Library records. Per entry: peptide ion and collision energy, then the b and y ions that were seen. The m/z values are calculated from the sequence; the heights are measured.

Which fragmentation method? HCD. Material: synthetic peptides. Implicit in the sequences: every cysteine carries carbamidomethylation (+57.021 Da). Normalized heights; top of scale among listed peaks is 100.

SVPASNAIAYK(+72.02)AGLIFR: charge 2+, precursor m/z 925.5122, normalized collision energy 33
> (175.119, 17) <y1>
> (187.108, 6) <b2>
> (284.160, 2) <b3>
> (322.187, 8) <y2>
> (435.271, 7) <y3>
> (548.355, 3) <y4>
> (605.377, 17) <y5>
> (676.414, 18) <y6>
> (832.462, 7) <y15++>
> (876.530, 22) <y7>
> (1039.594, 43) <y8>
> (1110.631, 100) <y9>
> (1223.715, 47) <y10>
> (1294.752, 20) <y11>
> (1408.795, 11) <y12>
> (1495.827, 19) <y13>
> (1566.864, 4) <y14>
> (1663.917, 9) <y15>

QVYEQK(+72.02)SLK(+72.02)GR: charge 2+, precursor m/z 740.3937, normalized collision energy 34
> (175.119, 100) <y1>
> (228.134, 15) <b2>
> (232.140, 15) <y2>
> (391.198, 6) <b3>
> (432.257, 8) <y3>
> (632.373, 27) <y5>
> (832.489, 31) <y6>
> (848.415, 15) <b6>
> (960.547, 22) <y7>
> (1089.590, 22) <y8>
> (1252.653, 54) <y9>

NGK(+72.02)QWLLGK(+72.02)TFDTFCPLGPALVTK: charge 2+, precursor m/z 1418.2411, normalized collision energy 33
> (372.188, 74) <b3>
> (628.403, 52) <y6>
> (685.424, 49) <y7>
> (686.326, 33) <b5>
> (895.561, 100) <y9>

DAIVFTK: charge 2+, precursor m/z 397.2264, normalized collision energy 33
> (147.113, 48) <y1>
> (187.071, 43) <b2>
> (248.160, 100) <y2>
> (300.155, 9) <b3>
> (395.229, 91) <y3>
> (494.297, 77) <y4>
> (607.381, 29) <y5>
> (678.419, 3) <y6>